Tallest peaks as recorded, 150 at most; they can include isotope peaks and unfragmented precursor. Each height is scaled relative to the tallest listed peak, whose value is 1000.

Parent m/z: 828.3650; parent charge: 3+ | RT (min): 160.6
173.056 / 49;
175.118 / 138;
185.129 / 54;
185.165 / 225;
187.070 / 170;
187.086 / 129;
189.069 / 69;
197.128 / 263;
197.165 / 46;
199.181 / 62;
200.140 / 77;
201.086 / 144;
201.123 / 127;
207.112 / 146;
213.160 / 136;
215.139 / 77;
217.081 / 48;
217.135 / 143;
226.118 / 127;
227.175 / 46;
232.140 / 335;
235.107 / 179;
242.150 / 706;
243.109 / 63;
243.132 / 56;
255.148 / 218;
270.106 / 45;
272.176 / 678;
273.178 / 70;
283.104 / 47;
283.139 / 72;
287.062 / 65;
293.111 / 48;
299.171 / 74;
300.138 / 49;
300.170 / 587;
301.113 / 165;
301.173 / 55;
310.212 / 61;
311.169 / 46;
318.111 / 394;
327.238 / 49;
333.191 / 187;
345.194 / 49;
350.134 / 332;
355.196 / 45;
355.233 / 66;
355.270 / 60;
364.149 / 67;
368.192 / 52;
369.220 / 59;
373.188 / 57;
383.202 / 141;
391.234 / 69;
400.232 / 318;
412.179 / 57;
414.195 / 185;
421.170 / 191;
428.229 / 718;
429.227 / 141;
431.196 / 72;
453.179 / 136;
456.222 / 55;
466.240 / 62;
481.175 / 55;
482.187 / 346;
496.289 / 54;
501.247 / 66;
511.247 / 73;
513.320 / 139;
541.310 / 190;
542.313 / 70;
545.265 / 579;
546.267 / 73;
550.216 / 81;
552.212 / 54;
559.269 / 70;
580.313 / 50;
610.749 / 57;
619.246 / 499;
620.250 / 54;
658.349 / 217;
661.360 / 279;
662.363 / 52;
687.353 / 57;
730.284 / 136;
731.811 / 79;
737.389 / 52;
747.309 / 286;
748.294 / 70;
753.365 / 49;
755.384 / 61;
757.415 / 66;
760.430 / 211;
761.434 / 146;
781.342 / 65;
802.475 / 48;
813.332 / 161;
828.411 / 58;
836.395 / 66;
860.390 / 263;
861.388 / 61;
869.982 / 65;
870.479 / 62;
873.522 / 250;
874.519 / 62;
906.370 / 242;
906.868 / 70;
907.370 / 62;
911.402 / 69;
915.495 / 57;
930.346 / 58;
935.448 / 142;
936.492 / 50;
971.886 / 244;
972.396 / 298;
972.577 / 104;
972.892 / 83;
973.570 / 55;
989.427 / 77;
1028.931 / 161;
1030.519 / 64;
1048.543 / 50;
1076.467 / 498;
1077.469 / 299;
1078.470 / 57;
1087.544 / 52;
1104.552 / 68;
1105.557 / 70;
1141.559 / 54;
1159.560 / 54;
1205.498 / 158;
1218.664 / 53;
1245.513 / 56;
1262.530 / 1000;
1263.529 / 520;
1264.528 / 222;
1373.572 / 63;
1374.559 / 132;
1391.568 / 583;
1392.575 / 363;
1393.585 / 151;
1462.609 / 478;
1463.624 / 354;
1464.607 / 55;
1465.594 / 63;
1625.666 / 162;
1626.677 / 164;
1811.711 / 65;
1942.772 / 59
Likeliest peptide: GALWIMGEYAEGESEIQHC(+45.99)WK
Certainty: confident
Also possible: none found
Mods: methylthio (MMTS) blocking on C19; Elemental formula: C110H159N27O33S3; Error: -1.0 ppm; Backbone bonds with an ion: 16 of 20; From protein: Coatomer subunit beta (SEC26, P41810); Protein positions: 458-478; Species: Saccharomyces cerevisiae; Neutral mass: 2482.073 Da
Peak identities: {"185.129": "internal AL", "187.070": "internal GE", "189.069": "internal MG", "201.086": "internal AE", "207.112": "internal YA-CO", "215.139": "internal EI-CO", "217.081": "internal ES", "235.107": "internal YA", "242.150": "b3", "243.132": "internal EI", "272.176": "internal LW-CO", "273.178": "internal LW-CO 13C", "287.062": "internal HC(+45.99)", "293.111": "internal EY", "300.170": "internal LW", "301.173": "internal LW 13C", "318.111": "internal MGE", "333.191": "y2", "350.134": "internal GEY", "364.149": "internal EYA", "400.232": "a4", "421.170": "internal GEYA", "428.229": "b4", "429.227": "b4 13C", "431.196": "internal IMGE", "481.175": "internal MGEY", "482.187": "y3", "513.320": "a5", "541.310": "b5", "542.313": "b5 13C", "619.246": "y4", "620.250": "y4 13C", "730.284": "y5-NH3", "731.811": "y12(2+)", "747.309": "y5", "813.332": "y13(2+)", "860.390": "y6", "861.388": "y6 13C", "906.370": "y15(2+)", "906.868": "y15(2+) 13C", "907.370": "y15(2+) 13C2", "971.886": "y16(2+)", "989.427": "y7", "1076.467": "y8", "1077.469": "y8 13C", "1078.470": "y8 13C2", "1205.498": "y9", "1245.513": "y10-NH3", "1262.530": "y10", "1263.529": "y10 13C", "1264.528": "y10 13C2", "1373.572": "y11-H2O", "1374.559": "y11-NH3", "1391.568": "y11", "1392.575": "y11 13C", "1393.585": "y11 13C2", "1462.609": "y12", "1463.624": "y12 13C", "1625.666": "y13", "1626.677": "y13 13C", "1811.711": "y15", "1942.772": "y16"}

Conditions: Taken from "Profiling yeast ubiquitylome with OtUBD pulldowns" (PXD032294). The origin of the sample is Saccharomyces cerevisiae. Sample conditions: material: whole cell lysate, affinity pulldown eluate; medium: YPD; time: mid-exponential phase. Cleavage enzyme: trypsin. Instrument | Q Exactive.